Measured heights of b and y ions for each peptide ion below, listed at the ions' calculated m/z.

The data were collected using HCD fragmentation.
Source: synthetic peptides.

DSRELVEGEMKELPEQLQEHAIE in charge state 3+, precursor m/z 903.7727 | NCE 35
(148.060,100) y1 | (261.145,100) y2
(332.182,10) y3 | (359.167,60) b3
(415.206,20) b7 2+ | (443.717,30) b8 2+
(469.241,270) y4 | (488.210,40) b4
(508.238,80) b9 2+ | (597.293,160) y10 2+
(598.283,100) y5 | (601.294,190) b5
(637.806,40) b11 2+ | (653.836,40) y11 2+
(700.362,330) b6 | (702.327,1000) b12 2+
(726.342,130) y6 | (758.869,560) b13 2+
(782.404,30) y13 2+ | (807.396,40) b14 2+
(829.405,340) b7 | (839.426,90) y7
(871.917,90) b15 2+ | (886.427,150) b8
(935.946,120) b16 2+ | (967.484,60) y8
(992.488,60) b17 2+ | (1015.469,620) b9
(1056.518,60) b18 2+ | (1096.527,50) y9
(1121.039,130) b19 2+ | (1146.510,420) b10
(1193.580,410) y10 | (1274.604,60) b11
(1306.664,50) y11 | (1403.647,40) b12
(1435.706,20) y12

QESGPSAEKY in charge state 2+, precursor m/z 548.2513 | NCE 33
(182.081,400) y1 | (258.108,310) b2
(310.176,910) y2 | (345.140,80) b3
(347.674,890) y6 2+ | (376.185,150) y7 2+
(419.701,50) y8 2+ | (439.219,290) y3
(457.714,200) b9 2+ | (510.256,360) y4
(597.288,470) y5 | (694.341,690) y6
(751.362,430) y7 | (786.326,50) b8
(838.394,1000) y8 | (914.421,30) b9
(967.437,160) y9

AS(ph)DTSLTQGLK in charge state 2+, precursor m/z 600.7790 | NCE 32
(147.113,210) y1 | (239.043,40) b2
(260.197,90) y2 | (317.218,340) y3
(330.208,10) y6 2+ | (424.248,20) y8 2+
(445.277,230) y4 | (546.325,860) y5
(659.409,620) y6 | (746.441,1000) y7
(847.488,530) y8 | (962.515,100) y9

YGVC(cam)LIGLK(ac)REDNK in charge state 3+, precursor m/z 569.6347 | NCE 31
(147.113,80) y1 | (221.092,370) b2
(261.156,330) y2 | (320.160,80) b3
(376.183,40) y3 | (472.762,20) y7 2+
(480.191,30) b4 | (501.272,250) y8 2+
(557.814,350) y9 2+ | (593.275,30) b5
(614.356,370) y10 2+ | (661.326,60) y5
(694.372,1000) y11 2+ | (723.874,20) b12 2+
(743.906,300) y12 2+ | (772.417,820) y13 2+
(831.432,100) y6 | (944.516,40) y7
(1001.537,450) y8 | (1114.621,200) y9
(1227.706,50) y10

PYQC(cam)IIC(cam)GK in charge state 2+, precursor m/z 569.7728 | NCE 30
(147.113,210) y1 | (204.134,310) y2
(261.123,580) b2 | (364.165,1000) y3
(389.182,380) b3 | (477.249,470) y4
(549.213,170) b4 | (590.333,220) y5
(662.297,160) b5 | (750.364,580) y6
(775.381,50) b6 | (878.422,690) y7
(1041.486,580) y8

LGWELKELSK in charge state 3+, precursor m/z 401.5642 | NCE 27
(147.113,70) y1 | (171.113,70) b2
(234.145,80) y2 | (347.229,40) y3
(357.192,10) b3 | (359.229,40) y6 2+
(423.750,50) y7 2+ | (476.271,100) y4
(486.235,40) b4 | (516.790,180) y8 2+
(545.301,1000) y9 2+ | (604.366,120) y5
(717.451,200) y6 | (846.493,270) y7
(856.456,40) b7

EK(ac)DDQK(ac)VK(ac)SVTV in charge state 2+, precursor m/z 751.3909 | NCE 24
(219.134,1000) y2 | (300.155,50) b2
(405.234,60) y4 | (464.225,70) b7 2+
(549.277,770) b8 2+ | (575.340,220) y5
(592.793,320) b9 2+ | (658.268,50) b5
(692.851,290) b11 2+ | (828.373,280) b6
(927.442,750) b7 | (1097.547,370) b8
(1184.579,80) b9 | (1283.648,130) b10

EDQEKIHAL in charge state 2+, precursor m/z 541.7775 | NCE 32
(132.102,517) y1 | (203.139,824) y2
(245.077,220) b2 | (340.198,1000) y3
(373.135,132) b3 | (440.712,374) b7 2+
(453.282,319) y4 | (476.230,505) b8 2+
(477.256,374) y8 2+ | (581.377,472) y5
(710.420,396) y6 | (743.357,297) b6
(838.478,220) y7 | (880.416,308) b7

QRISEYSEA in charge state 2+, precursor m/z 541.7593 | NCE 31
(219.098,90) y2 | (285.167,90) b2
(306.130,90) y3 | (307.666,40) b5 2+
(389.198,40) b6 2+ | (398.251,50) b3
(432.714,80) b7 2+ | (469.193,10) y4
(485.283,110) b4 | (497.235,20) b8 2+
(614.326,1000) b5 | (777.389,780) b6
(864.421,680) b7 | (993.464,170) b8

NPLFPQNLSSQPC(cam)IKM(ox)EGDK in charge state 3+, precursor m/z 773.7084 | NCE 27
(147.113,10) y1 | (212.103,180) b2
(319.161,20) y3 | (325.187,380) b3
(448.204,10) y4 | (472.255,210) b4
(547.254,80) y9 2+ | (595.239,20) y5
(611.284,10) y10 2+ | (698.316,40) y12 2+
(723.334,20) y6 | (754.858,20) y13 2+
(811.410,20) b7 | (811.879,40) y14 2+
(836.418,10) y7 | (875.909,40) y15 2+
(924.435,1000) y16 2+ | (997.969,330) y17 2+
(1029.493,30) b18 2+ | (1054.511,50) y18 2+
(1093.502,130) y9 | (1308.592,20) y11
(1395.624,30) y12

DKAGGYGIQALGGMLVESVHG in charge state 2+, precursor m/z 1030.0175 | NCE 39
(213.098,1000) y2 | (244.129,100) b2
(312.167,80) y3 | (315.166,80) b3
(372.188,40) b4 | (399.199,150) y4
(429.209,30) b5 | (528.241,120) y5
(592.273,40) b6 | (627.310,50) y6
(649.294,50) b7 | (734.385,60) y15 2+
(740.394,40) y7 | (762.378,70) b8
(928.456,40) y9 | (961.474,40) b10
(985.477,70) y10 | (1074.558,30) b11
(1098.561,30) y11 | (1188.601,40) b13
(1319.641,50) b14

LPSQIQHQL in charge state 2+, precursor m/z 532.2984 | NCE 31
(132.102,20) y1 | (211.144,140) b2
(260.160,90) y2 | (298.176,30) b3
(397.219,280) y3 | (402.722,50) b7 2+
(426.235,130) b4 | (427.230,20) y7 2+
(466.751,150) b8 2+ | (475.756,1000) y8 2+
(525.278,120) y4 | (539.319,30) b5
(638.362,160) y5 | (667.377,50) b6
(766.421,100) y6 | (804.436,140) b7
(853.453,480) y7 | (932.495,20) b8
(950.505,230) y8

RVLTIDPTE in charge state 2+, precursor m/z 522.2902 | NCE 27
(148.060,270) y1 | (249.108,90) y2
(346.161,290) y3 | (349.713,30) b6 2+
(369.261,30) b3 | (398.240,50) b7 2+
(448.764,60) b8 2+ | (461.188,80) y4
(470.309,50) b4 | (583.393,210) b5
(698.420,1000) b6 | (795.472,50) b7
(896.520,190) b8